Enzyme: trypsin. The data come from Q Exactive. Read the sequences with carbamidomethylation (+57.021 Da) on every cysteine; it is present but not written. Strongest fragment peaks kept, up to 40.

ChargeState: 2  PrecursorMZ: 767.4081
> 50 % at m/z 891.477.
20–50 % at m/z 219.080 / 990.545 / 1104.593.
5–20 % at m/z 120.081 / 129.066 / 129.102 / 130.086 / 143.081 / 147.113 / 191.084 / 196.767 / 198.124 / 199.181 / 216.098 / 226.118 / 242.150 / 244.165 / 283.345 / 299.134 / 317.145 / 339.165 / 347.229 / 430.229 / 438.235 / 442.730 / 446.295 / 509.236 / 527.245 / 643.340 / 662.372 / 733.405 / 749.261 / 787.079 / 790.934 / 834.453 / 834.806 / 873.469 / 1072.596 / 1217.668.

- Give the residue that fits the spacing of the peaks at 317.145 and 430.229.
  With a residue mass of 113.084, leucine or isoleucine (L/I) matches the gap of 113.084.

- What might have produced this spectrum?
  #1 TSQLNVGTATDVSLK [0.99]

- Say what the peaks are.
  {"129.102": "y(1)-H2O", "130.086": "y(1)-NH3", "147.113": "y(1)", "216.098": "int. SQ", "242.150": "int. QL", "299.134": "b(3)-H2O", "317.145": "b(3)", "347.229": "y(3)", "430.229": "b(4)", "446.295": "y(4)", "527.245": "b(5)-NH3", "643.340": "b(6)", "662.372": "y(6)", "733.405": "y(7)", "834.453": "y(8)", "873.469": "y(9)-H2O", "891.477": "y(9)", "990.545": "y(10)", "1104.593": "y(11)", "1217.668": "y(12)"}

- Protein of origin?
  Filamin C, gamma b (actin binding protein 280) (LOC127374452, A0A8C4HEM5), residues 2037 to 2051.

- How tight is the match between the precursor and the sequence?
  Theoretical m/z 767.4096; mass error -1.9 ppm.

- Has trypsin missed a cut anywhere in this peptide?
  No missed cleavages.

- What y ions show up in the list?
  y1, y3, y4, y6, y7, y8, y9, y10, y11 and y12.